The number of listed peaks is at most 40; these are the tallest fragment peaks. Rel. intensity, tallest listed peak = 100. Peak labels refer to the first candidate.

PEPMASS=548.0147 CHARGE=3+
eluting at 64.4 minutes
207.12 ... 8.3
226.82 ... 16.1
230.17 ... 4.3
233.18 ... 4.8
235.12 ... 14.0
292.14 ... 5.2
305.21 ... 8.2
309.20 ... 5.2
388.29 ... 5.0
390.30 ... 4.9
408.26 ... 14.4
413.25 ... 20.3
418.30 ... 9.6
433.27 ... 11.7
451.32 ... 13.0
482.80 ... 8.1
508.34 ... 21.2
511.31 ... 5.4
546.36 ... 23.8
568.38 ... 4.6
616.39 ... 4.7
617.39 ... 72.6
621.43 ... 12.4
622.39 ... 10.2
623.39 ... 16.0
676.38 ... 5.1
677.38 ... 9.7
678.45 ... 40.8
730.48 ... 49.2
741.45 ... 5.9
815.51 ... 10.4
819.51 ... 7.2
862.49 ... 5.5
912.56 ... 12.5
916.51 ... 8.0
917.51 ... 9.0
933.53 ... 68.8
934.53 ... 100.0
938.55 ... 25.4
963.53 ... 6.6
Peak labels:
451.32 y1
508.34 y2
621.43 y3
678.45 y4
815.51 y5
408.26 y5^2
912.56 y6
433.27 b2
546.36 b3
617.39 b4
730.48 b5
482.80 b7^2
511.31 b8^2
207.12 int(PH-28)
235.12 int(PH)
292.14 int(PHG)
305.21 intact tag
Assignment: [TMTpro]-GAIALPHGLGK[TMTpro] - secure
Modifications: a TMTpro tag on the N-terminus and a TMTpro tag on K11
Matched intensity: 48%
Bonds covered: 9 of 10
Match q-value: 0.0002
From protein: Large ribosomal subunit protein uL1 (rplA, Q6MJ04)
Residues: 59-69
Organism: Bdellovibrio bacteriovorus
Precursor neutral mass: 1641.022 Da

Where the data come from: The sample was taken from Bdellovibrio bacteriovorus HD100. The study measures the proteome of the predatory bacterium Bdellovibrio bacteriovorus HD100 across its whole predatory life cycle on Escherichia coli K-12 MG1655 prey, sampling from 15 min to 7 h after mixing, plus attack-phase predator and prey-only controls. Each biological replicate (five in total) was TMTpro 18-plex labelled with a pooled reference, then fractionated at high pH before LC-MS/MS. Sample details: strain: HD100 and K-12 MG1655; material: cell pellet; genotype: wild type; medium: Ca/HEPES buffer. Protease: trypsin. The experiment used Orbitrap Fusion Lumos as its mass spectrometer.